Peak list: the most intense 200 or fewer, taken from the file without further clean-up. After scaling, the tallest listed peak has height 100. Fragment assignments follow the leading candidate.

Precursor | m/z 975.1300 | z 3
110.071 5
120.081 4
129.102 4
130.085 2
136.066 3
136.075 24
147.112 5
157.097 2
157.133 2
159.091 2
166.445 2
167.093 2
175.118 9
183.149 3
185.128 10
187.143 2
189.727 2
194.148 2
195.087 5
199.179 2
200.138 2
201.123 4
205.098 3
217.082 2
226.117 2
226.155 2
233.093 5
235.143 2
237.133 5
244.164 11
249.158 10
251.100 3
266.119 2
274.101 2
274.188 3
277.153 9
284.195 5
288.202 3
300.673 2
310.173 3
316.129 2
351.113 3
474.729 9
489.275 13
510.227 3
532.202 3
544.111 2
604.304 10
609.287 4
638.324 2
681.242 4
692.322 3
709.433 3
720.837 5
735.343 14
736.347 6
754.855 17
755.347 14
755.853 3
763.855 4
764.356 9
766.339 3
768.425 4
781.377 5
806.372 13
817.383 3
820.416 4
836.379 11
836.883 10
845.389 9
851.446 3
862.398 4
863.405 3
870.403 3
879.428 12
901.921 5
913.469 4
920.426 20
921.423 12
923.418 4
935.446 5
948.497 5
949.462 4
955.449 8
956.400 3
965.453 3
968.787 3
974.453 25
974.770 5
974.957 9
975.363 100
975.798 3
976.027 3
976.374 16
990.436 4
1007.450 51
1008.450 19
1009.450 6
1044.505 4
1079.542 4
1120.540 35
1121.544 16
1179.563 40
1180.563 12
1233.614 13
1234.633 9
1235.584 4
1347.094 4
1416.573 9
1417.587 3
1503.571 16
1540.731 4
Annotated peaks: 175.118 (y1), 274.188 (y2), 489.275 (y4), 604.304 (y5), 735.343 (y6), 806.372 (y7), 920.426 (y8), 1007.450 (y9), 1120.540 (y10), 1233.614 (y11), 1540.731 (y14), 692.322 (b14²⁺), 720.837 (b15²⁺), 764.356 (b16²⁺), 990.436 (y9-NH3), 870.403 (y16-NH3²⁺), 862.398 (b9-H2O), 755.347 (b16-H2O²⁺), 201.123 (internal VT), 217.082 (internal SE), 233.093 (internal SY-H2O), 249.158 (internal YL-CO), 251.100 (internal SY), 274.101 (internal ADS), 277.153 (internal YL), 110.071 (imm H), 136.075 (imm Y), 736.347 (y6+i), 755.853 (b16-H2O²⁺+i), 863.405 (b9-H2O+i), 921.423 (y8+i), 1008.450 (y9+i), 1009.450 (y9+2i), 1121.544 (y10+i)
First choice: (+42.01)-GHADSVTGLSLSSEGSYLLSNAMDNTVR 90%
Chemical formula: C121H195N35O47S
Calculated mass: 2922.3665 Da
Precursor error: +0.6 ppm
Matched intensity: 40%
Backbone bonds with an ion: 13 of 27
From protein: U5 small nuclear ribonucleoprotein 40 kDa protein (SNRNP40, Q96DI7)
Organism: Homo sapiens
Neutral mass: 2922.368 Da
Order not shown by the fragments: G1-E14, N25-T26

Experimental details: Source species: Homo sapiens. Cleaved with trypsin. The peptide ions were fragmented by HCD.